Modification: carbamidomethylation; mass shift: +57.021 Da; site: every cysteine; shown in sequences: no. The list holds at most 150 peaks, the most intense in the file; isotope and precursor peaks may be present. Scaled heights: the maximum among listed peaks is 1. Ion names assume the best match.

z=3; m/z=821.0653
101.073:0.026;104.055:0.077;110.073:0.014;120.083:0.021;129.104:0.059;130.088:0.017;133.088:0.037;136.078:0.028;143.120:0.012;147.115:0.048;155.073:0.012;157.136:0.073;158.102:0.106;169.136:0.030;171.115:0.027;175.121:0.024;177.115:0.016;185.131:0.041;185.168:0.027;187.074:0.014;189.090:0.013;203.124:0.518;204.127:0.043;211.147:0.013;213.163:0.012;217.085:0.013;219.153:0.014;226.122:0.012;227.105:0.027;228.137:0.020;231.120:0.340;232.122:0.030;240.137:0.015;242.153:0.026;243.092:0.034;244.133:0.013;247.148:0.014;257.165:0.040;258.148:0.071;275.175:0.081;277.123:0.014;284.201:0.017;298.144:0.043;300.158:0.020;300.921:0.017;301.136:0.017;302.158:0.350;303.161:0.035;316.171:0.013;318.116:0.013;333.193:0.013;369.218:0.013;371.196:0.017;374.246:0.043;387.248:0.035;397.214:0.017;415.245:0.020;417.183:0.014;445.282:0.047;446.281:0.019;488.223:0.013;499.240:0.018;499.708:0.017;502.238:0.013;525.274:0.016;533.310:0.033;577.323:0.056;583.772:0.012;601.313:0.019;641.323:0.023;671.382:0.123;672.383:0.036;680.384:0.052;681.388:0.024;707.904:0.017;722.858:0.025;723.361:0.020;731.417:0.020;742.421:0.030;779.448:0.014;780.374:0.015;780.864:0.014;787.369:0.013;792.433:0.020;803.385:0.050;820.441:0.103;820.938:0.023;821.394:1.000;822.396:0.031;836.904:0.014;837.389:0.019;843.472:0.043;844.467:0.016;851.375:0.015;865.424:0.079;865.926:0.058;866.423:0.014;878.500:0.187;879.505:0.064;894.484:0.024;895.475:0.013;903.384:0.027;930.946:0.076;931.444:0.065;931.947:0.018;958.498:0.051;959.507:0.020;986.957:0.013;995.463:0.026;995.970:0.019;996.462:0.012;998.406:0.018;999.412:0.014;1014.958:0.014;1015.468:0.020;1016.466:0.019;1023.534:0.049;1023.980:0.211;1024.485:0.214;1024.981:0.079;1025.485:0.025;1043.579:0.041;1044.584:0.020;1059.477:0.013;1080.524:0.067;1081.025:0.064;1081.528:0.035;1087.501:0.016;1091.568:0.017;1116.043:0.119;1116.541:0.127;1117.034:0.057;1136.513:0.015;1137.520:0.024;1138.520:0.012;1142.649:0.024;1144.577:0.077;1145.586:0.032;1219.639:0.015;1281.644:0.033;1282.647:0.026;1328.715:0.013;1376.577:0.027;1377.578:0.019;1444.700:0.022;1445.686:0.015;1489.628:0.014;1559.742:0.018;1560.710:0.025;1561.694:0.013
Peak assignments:
147.115 → y1 +K
275.175 → y2 +Q
374.246 → y3 +V
445.282 → y4 +A
671.382 → y6 +PE
742.421 → y7 +A
843.472 → y8 +T
958.498 → y9 +D
1144.577 → y10 +W
1281.644 → y11 +H
641.323 → y11 2+
1444.700 → y12 +Y
722.858 → y12 2+
1559.742 → y13 +D
780.374 → y13 2+
865.424 → y15 2+ +GL
930.946 → y16 2+ +M
995.463 → y17 2+ +E
1023.980 → y18 2+ +G
1080.524 → y19 2+ +L
1116.043 → y20 2+ +A
231.120 → b2 +MV
302.158 → b3 +A
415.245 → b4 +L
601.313 → b6 +GE
129.104 → y1-H2O
130.088 → y1-NH3
257.165 → y2-H2O
258.148 → y2-NH3
986.957 → y17-NH3 2+
1015.468 → y18-NH3 2+
203.124 → a2
387.248 → a4
143.120 → int VA-CO
157.136 → int AL-CO
171.115 → int VA
185.131 → int AL
187.074 → int GE
189.090 → int DT-CO
217.085 → int DT
227.105 → int PE
228.137 → int VQ
242.153 → int ALG
284.201 → int VAL
298.144 → int APE
300.158 → int LGE
301.136 → int YH
318.116 → int GEM
371.196 → int ALGE
397.214 → int PEAV
417.183 → int MGLD
525.274 → int PEAVQ
101.073 → imm(Q)
104.055 → imm(M)
110.073 → imm(H)
136.078 → imm(Y)
204.127 → a2 13C
232.122 → b2 13C
303.161 → b3 13C
672.383 → y6 13C
723.361 → y12 2+ 13C
844.467 → y8 13C
865.926 → y15 2+ 13C
866.423 → y15 2+ 13C2
931.444 → y16 2+ 13C
931.947 → y16 2+ 13C2
959.507 → y9 13C
995.970 → y17 2+ 13C
1024.485 → y18 2+ 13C
1024.981 → y18 2+ 13C2
1025.485 → y18 2+ 13C3
1081.025 → y19 2+ 13C
1081.528 → y19 2+ 13C2
1116.541 → y20 2+ 13C
1117.034 → y20 2+ 13C2
1145.586 → y10 13C
1282.647 → y11 13C
Leading candidate: MVALGEMGLDYHWDTAPEAVQK
Match probability: 99%
Modified residues: none
Elemental formula: C109H165N27O34S2
Calculated mass: 2460.1454 Da
Precursor error: +11.7 ppm
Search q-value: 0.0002
Precursor neutral mass: 2460.174 Da
Residues the ladder does not order: M1-V2, G8-L9, P17-E18

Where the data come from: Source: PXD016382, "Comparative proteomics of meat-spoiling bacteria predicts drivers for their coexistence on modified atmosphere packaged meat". Experimental condition: material: bacterial cells; medium: meat simulation medium; time: exponential growth phase. Protein digestion was performed with trypsin. MS/MS on Q Exactive HF-X, fragmentation by HCD.